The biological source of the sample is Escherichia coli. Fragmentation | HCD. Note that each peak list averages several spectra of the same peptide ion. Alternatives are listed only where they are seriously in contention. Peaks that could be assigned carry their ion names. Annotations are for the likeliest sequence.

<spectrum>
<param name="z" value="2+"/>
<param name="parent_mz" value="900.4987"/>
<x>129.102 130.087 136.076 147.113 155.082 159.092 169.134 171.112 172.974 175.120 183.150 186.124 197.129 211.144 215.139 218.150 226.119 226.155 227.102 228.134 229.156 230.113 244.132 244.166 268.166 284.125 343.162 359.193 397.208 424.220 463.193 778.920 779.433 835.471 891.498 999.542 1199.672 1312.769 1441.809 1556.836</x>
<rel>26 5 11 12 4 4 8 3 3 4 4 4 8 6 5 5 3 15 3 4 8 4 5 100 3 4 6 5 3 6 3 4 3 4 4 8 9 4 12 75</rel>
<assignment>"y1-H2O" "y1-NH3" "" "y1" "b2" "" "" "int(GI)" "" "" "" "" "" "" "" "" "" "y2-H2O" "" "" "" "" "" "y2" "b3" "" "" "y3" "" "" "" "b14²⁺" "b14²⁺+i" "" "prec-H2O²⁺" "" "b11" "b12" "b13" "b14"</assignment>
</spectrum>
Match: PGILFRDVTSLLEDPK - 0.99
Modifications: none; Calculated mass: 1798.9829 Da; Intensity explained: 70%; Taxon: Escherichia coli; Order taken from the database: P1-G2, L4-L11